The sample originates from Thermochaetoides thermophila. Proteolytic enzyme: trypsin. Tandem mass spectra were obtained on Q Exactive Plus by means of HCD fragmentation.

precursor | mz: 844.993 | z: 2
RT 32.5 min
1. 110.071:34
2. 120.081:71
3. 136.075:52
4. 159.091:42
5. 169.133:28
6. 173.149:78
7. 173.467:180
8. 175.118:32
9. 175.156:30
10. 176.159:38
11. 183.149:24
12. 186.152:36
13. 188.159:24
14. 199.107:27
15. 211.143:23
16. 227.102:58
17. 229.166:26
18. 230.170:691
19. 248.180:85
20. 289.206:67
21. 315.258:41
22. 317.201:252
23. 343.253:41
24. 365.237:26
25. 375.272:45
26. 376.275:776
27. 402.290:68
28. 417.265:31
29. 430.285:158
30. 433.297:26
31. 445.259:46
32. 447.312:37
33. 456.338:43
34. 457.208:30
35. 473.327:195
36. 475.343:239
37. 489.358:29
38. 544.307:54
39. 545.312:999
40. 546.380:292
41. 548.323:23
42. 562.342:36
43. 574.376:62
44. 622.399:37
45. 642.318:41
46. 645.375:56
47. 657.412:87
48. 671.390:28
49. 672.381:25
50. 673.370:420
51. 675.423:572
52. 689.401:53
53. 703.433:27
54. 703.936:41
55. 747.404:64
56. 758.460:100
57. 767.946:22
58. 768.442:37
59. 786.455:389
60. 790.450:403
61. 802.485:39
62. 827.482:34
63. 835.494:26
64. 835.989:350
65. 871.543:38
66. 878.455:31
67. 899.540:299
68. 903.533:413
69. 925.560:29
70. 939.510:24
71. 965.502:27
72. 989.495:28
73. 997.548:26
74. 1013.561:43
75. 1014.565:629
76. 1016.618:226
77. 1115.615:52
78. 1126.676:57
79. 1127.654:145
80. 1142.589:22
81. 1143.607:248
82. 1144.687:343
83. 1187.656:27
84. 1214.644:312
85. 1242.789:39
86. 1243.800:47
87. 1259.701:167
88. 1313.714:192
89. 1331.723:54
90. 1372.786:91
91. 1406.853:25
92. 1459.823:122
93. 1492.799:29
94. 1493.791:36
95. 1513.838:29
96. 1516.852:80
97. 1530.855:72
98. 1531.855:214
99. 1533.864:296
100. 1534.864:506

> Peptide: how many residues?
11 amino acid residues.

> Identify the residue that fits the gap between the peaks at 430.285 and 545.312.
Delta = 115.027; match: aspartate (D) (residue mass 115.027).

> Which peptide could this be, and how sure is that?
{"[TMT6plex]-SLDQLLDEAVK[TMT6plex]": "99%"}

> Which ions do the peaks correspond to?
y1 +K[TMT6plex] (376.275), y2 +V (475.343), y3 +A (546.380), y4 +E (675.423), y5 +D (790.450), y6 +L (903.533), y7 +L (1016.618), y9 +DQ (1259.701), y10 +L (1372.786), b1 +[TMT6plex]-S (317.201), b2 +L (430.285), b3 +D (545.312), b4 +Q (673.370), b5 +L (786.455), b6 +L (899.540), b7 +D (1014.565), b8 +E (1143.607), b9 +A (1214.644), b10 +V (1313.714), y4-H2O (657.412), y8-NH3 (1127.654), b5-H2O (768.442), b7-NH3 (997.548), a1 (289.206), a2 (402.290), a4 (645.375), a5 (758.460), a6 (871.543), a8 (1115.615), parent-H2O++ (835.989), intact tag (230.170)

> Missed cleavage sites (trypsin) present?
There are none.

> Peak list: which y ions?
y1, y2, y3, y4, y5, y6, y7, y9 and y10.

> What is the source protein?
guanosine-diphosphatase (CTHT_0066010, G0SGE3, Chaetomium thermophilum), residues 175 to 185.